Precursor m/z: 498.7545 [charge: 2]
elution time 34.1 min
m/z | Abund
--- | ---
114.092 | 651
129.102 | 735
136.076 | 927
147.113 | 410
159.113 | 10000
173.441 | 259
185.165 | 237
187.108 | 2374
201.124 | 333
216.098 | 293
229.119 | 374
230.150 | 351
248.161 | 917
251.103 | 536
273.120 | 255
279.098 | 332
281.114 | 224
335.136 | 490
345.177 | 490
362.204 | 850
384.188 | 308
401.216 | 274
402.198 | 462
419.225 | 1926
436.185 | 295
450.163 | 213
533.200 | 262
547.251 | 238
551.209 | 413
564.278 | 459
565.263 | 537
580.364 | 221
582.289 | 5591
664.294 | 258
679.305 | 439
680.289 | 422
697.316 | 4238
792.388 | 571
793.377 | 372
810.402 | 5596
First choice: SVLDYGNTK (secure)
Chemical formula: C43H69N11O16
Calculated mass: 995.4924 Da
Intensity explained: 93%
Neutral mass: 995.494 Da
Residues the ladder does not order: S1-V2
Explained peaks: 129.102 = y1-H2O | 136.076 = imm Y | 147.113 = y1 | 159.113 = a2 | 187.108 = b2 | 201.124 = internal LD-CO | 216.098 = internal NT | 229.119 = internal LD | 230.150 = y2-H2O | 248.161 = y2 | 251.103 = internal DY-CO | 273.120 = internal GNT | 279.098 = internal DY | 335.136 = internal YGN | 345.177 = y3-NH3 | 362.204 = y3 | 401.216 = y4-H2O | 402.198 = y4-NH3 | 419.225 = y4 | 436.185 = internal YGNT | 450.163 = internal DYGN | 564.278 = y5-H2O | 565.263 = y5-NH3 | 582.289 = y5 | 679.305 = y6-H2O | 680.289 = y6-NH3 | 697.316 = y6 | 792.388 = y7-H2O | 793.377 = y7-NH3 | 810.402 = y7

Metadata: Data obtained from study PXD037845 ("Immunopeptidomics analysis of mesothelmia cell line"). Source species: Homo sapiens. Enzyme: none (no digestion step). Recorded on Orbitrap Fusion.